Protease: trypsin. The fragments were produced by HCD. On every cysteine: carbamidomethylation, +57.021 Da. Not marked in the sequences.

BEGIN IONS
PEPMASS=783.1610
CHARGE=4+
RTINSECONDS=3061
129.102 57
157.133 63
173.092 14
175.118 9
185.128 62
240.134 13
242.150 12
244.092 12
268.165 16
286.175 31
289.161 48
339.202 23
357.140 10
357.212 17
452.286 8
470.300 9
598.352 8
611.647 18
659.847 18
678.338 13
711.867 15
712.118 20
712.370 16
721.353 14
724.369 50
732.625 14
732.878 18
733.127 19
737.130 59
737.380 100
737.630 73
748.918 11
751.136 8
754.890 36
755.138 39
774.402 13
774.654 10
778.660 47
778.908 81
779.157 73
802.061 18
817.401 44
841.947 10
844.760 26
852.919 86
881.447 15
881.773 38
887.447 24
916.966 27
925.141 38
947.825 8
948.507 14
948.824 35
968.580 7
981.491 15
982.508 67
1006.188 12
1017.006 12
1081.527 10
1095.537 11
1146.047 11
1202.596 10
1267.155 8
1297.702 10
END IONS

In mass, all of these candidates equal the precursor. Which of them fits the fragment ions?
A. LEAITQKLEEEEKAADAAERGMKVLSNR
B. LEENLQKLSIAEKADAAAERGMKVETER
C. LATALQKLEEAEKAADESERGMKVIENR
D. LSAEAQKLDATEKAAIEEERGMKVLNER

The peptide is LATALQKLEEAEKAADESERGMKVIENR (C).

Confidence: secure, 99%
Ions assigned:
| m/z | ion |
|---|---|
| 157.133 | a2 |
| 173.092 | int(AT) |
| 175.118 | y1 |
| 185.128 | b2 |
| 242.150 | int(LQ) |
| 244.092 | int(EN) |
| 268.165 | b3-H2O |
| 286.175 | b3 |
| 289.161 | y2 |
| 339.202 | b4-H2O |
| 357.212 | b4 |
| 452.286 | b5-H2O |
| 470.300 | b5 |
| 598.352 | b6 |
| 611.647 | y16 3+ |
| 659.847 | y11 2+ |
| 678.338 | y18 3+ |
| 711.867 | y25 4+ |
| 712.118 | y25 4+ 13C |
| 712.370 | y25 4+ 13C2 |
| 721.353 | y19 3+ |
| 724.369 | y12 2+ |
| 737.130 | y26 4+ |
| 737.380 | y26 4+ 13C |
| 737.630 | y26 4+ 13C2 |
| 748.918 | b14 2+ |
| 754.890 | y27 4+ |
| 755.138 | y27 4+ 13C |
| 778.660 | precursor-H2O 4+ |
| 778.908 | precursor-NH3 4+ |
| 779.157 | precursor-NH3 4+ 13C |
| 802.061 | y21 3+ |
| 817.401 | y14 2+ |
| 841.947 | b16 2+ |
| 844.760 | y22 3+ |
| 852.919 | y15 2+ |
| 887.447 | y23 3+ |
| 916.966 | y16 2+ |
| 925.141 | y24 3+ |
| 947.825 | b26 3+ |
| 948.824 | y25 3+ |
| 968.580 | b9 |
| 981.491 | y17 2+ |
| 982.508 | y26 3+ |
| 1006.188 | y27 3+ |
| 1017.006 | y18 2+ |
| 1081.527 | y19 2+ |
| 1146.047 | y20 2+ |
| 1202.596 | y21 2+ |
| 1297.702 | b12 |